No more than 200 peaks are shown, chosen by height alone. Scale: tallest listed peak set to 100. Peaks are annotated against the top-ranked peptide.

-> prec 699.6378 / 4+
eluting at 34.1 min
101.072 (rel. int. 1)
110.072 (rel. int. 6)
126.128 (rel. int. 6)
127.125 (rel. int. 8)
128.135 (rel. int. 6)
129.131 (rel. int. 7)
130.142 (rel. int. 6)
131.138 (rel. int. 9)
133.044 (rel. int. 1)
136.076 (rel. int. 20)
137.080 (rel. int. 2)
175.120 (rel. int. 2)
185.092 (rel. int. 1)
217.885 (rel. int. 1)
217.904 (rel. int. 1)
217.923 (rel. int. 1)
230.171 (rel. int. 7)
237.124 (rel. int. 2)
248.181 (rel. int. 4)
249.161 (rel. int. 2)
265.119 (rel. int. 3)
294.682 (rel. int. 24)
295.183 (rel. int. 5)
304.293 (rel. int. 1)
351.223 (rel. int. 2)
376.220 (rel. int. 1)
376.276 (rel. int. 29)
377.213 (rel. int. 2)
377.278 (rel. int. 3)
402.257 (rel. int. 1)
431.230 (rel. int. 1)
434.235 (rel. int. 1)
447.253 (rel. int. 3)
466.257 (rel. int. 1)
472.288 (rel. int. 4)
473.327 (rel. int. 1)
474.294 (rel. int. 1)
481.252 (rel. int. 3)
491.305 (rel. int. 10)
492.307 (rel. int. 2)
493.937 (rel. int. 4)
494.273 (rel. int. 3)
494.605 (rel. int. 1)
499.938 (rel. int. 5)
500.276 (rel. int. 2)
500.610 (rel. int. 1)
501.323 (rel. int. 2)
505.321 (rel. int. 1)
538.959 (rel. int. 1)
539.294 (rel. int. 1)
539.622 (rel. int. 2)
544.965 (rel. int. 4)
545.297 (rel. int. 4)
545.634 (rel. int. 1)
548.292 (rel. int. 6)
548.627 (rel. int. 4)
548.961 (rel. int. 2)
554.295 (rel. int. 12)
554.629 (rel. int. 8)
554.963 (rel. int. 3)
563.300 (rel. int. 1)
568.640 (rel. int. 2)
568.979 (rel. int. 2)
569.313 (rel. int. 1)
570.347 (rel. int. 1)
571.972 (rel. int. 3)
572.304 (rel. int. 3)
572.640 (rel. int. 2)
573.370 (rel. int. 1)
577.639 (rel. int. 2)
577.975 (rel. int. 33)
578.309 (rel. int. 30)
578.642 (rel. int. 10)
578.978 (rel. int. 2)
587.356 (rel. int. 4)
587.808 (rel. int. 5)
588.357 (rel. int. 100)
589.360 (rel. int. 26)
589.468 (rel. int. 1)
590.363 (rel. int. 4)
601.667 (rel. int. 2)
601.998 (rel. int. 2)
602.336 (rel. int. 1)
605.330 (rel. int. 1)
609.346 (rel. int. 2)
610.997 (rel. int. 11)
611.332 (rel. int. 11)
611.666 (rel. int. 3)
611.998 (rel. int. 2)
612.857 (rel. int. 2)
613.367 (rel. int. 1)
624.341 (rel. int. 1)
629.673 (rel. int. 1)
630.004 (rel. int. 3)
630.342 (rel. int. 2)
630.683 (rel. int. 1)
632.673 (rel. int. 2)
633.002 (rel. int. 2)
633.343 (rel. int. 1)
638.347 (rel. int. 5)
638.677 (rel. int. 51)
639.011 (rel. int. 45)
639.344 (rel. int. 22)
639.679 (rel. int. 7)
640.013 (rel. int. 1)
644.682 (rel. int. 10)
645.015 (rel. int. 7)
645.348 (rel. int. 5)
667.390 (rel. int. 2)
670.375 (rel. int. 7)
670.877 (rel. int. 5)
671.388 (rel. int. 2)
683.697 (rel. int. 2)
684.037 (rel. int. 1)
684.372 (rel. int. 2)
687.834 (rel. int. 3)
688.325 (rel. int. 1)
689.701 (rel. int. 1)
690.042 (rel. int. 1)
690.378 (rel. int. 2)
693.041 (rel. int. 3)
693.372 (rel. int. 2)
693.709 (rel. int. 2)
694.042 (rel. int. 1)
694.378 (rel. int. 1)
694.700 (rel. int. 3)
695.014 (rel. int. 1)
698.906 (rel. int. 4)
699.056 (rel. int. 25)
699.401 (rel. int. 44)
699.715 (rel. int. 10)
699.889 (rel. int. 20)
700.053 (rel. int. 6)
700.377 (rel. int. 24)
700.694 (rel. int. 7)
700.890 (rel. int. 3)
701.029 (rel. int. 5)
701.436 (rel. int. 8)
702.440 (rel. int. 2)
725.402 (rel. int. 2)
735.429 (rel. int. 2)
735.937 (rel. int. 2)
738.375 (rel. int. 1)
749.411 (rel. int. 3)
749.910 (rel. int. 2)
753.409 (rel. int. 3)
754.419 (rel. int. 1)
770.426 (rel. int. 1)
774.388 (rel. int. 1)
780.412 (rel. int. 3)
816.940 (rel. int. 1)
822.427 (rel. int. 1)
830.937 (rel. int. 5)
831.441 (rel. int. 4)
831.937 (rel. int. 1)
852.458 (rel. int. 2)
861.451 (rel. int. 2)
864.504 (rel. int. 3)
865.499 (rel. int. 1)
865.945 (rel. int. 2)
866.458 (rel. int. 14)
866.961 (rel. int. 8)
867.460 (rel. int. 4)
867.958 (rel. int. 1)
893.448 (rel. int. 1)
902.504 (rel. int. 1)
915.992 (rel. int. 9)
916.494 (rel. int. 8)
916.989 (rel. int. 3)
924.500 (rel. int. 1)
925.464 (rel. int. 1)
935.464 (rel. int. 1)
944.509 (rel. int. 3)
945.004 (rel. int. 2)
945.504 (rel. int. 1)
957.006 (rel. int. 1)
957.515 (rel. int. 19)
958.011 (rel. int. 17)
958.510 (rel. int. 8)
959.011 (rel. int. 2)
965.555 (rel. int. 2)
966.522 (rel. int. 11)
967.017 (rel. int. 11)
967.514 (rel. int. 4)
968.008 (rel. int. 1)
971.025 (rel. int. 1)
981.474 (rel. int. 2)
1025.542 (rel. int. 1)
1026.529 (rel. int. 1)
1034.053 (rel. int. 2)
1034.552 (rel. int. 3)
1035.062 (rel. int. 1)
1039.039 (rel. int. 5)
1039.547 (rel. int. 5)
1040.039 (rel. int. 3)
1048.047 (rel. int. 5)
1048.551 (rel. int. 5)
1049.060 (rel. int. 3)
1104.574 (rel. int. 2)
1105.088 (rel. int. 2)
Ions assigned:
y1 +K(+229.16)	376.28
y2 +D	491.31
y3 +P	588.36
y3^2	294.68
y4 +I	701.44
y4^2	351.22
y5 +Y	864.50
y6 +T	965.56
b2 +(+229.16)-AT	402.26
b3 +V	501.32
b5 +HD	753.41
b5^2	377.21
b6^2 +N	434.24
b7^2 +K(+229.16)	612.86
b8^2 +D	670.38
b8^3	447.25
b9^3 +G	466.26
b10^2 +T	749.41
b10^3	499.94
b11^2 +Y	830.94
b11^3	554.30
b12^2 +A	866.46
b12^3	577.98
b13^2 +V	915.99
b13^3	611.00
b14^2 +T	966.52
b14^3	644.68
b15^2 +Y	1048.05
b16^2 +I	1104.57
y3-H2O	570.35
b11-NH3^2	822.43
b14-H2O^2	957.52
b15-H2O^2	1039.04
a3	473.33
internal TY-CO	237.12
internal TY	265.12
immonium H	110.07
immonium Y	136.08
intact tag	230.17
tag reporter	126.13
tag reporter	127.13
tag reporter	128.14
tag reporter	129.13
tag reporter	130.14
tag reporter	131.14
immonium Y+i	137.08
y3^2+i	295.18
y1+i	377.28
y2+i	492.31
b10^3+i	500.28
b10^3+2i	500.61
b11^3+i	554.63
b11^3+2i	554.96
b12^3+i	578.31
b12^3+2i	578.64
b12^3+3i	578.98
y3+i	589.36
y3+2i	590.36
b13^3+i	611.33
b13^3+2i	611.67
b13^3+3i	612.00
b14^3+i	645.02
b14^3+2i	645.35
b8^2+i	670.88
y4+i	702.44
b10^2+i	749.91
b5+i	754.42
b11^2+i	831.44
b11^2+2i	831.94
b12^2+i	866.96
b12^2+2i	867.46
b12^2+3i	867.96
b13^2+i	916.49
b13^2+2i	916.99
b14-H2O^2+i	958.01
b14-H2O^2+2i	958.51
b14-H2O^2+3i	959.01
b14^2+i	967.02
b14^2+2i	967.51
b14^2+3i	968.01
b15-H2O^2+i	1039.55
b15^2+i	1048.55
b15^2+2i	1049.06
Candidate: (+229.16)-ATVHDNK(+229.16)DGTYAVTYIPDK(+229.16)
Confidence: 0.99
Lower-ranked matches: none
Formula: C117[13C]12H202N27[15N]3O38
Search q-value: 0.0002
Protein match: Filamin B (Flnb, A0A0G2JXT8)
Protein positions: 1566-1584
Observed mass: 2794.522 Da
Residues the ladder does not order: A1-T2, H4-D5

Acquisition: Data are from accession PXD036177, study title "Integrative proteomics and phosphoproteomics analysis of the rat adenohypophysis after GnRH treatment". The analysed material came from Rattus norvegicus. Experimental condition: material: adenohypophysis; multiplexed conditions: negative control and GnRH (gonadorelin) treated. Digestion enzyme: trypsin. Tandem mass spectra were obtained on Q Exactive HF by means of HCD fragmentation.